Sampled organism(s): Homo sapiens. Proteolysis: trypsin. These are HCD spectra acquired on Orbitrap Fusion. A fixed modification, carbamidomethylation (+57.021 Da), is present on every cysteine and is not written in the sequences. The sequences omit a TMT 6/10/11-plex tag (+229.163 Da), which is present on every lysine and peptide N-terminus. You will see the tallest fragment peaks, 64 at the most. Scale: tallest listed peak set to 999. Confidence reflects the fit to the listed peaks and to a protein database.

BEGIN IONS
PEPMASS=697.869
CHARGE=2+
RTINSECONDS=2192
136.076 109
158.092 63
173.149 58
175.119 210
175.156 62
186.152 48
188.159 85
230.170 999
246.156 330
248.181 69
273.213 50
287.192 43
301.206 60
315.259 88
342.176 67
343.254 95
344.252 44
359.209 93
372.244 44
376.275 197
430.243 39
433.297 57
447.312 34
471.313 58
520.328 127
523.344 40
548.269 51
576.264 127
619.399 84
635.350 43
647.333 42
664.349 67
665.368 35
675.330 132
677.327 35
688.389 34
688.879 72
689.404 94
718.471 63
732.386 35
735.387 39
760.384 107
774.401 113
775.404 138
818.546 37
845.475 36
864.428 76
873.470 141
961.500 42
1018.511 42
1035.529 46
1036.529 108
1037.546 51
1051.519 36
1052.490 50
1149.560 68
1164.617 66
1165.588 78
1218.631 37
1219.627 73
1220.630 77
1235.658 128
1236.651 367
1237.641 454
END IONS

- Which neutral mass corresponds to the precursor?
  1393.723 Da, calculated as (m/z − 1.00728) × 2.

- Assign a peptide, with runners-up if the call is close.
  LQCELYPSR
P(correct): 99%

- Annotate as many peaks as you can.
  immonium Y 136.076
y1-NH3 158.092
y1 175.119
cleaved tag 230.170
a1 315.259
y3-NH3 342.176
b1 343.254
b2 471.313
y5 635.350
a4 732.386
b4 760.384
a5 845.475
b5 873.470
b6 1036.529
y8 1052.490
b8 1220.630

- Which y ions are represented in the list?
  y1, y5 and y8.